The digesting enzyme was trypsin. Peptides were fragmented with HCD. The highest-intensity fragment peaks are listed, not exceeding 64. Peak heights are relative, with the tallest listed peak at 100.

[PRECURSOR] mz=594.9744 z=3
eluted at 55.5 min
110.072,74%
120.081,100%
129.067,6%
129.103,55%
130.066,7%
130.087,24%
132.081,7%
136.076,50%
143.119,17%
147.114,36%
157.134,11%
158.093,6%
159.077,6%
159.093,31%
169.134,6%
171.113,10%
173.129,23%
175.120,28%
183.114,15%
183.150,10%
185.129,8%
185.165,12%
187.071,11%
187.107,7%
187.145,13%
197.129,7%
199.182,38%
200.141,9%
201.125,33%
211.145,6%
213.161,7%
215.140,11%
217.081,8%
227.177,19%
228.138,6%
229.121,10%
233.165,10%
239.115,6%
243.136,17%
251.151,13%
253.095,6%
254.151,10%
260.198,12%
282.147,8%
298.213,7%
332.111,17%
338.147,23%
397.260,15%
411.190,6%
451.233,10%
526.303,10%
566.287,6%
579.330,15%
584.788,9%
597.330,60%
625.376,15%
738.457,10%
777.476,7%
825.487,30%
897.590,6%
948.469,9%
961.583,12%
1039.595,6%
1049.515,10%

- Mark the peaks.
  y1+ +K 147.114
y2+ +L 260.198
y3+ +H 397.260
y4+ +E 526.303
y5+ +V 625.376
y6+ +I 738.457
y7+ +S 825.487
y9+ +DV 1039.595
b2+ +EG 187.071
y1-H2O+ 129.103
y1-NH3+ 130.087
b3-H2O+ 282.147
b4-H2O+ 411.190
a2+ 159.077
int(TDD) 332.111
Imm-H 110.072

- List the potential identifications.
  * EGLEVTDDVSIVEHLK, probability 99%

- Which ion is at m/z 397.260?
  At m/z 397.260: y3+, corresponding to the last 3 residues (HLK), charge 1+.